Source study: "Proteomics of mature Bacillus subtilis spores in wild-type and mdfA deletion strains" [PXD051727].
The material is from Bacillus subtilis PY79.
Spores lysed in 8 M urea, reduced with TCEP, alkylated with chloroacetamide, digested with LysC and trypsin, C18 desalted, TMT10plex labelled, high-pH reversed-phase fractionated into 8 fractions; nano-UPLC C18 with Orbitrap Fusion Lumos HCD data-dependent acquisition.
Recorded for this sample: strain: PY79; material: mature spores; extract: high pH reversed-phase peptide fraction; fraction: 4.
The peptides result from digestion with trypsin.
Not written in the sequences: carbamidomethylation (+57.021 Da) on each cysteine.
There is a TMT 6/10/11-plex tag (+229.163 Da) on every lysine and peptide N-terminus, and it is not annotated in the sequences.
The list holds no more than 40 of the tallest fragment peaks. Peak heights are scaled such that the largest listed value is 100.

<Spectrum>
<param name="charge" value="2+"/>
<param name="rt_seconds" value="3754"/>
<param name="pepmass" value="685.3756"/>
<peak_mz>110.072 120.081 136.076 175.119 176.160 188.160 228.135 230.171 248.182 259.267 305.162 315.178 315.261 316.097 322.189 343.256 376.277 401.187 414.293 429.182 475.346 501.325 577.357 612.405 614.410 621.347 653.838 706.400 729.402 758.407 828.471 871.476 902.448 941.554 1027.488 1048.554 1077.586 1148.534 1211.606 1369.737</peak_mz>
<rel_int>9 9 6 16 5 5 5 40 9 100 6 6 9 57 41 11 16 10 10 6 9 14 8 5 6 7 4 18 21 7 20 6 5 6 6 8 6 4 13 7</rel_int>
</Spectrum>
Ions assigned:
mz,ion
120.081,Imm-F
136.076,Imm-Y
175.119,y1+
230.171,whole tag
305.162,y2-NH3+
315.261,a1+
322.189,y2+
343.256,b1+
414.293,b2+
577.357,b3+
706.400,b4+
1027.488,y8+
1048.554,b7+
1369.737,prec+
First choice: LAYEINDFR (fairly confident, 90%)
Modifications: only the fixed ones; Calculated mass: 1368.7241 Da; Precursor error: +9.2 ppm; Source protein: Small ribosomal subunit protein bS6 (rpsF, P21468); Position in protein: 48-56; Precursor neutral mass: 1368.737 Da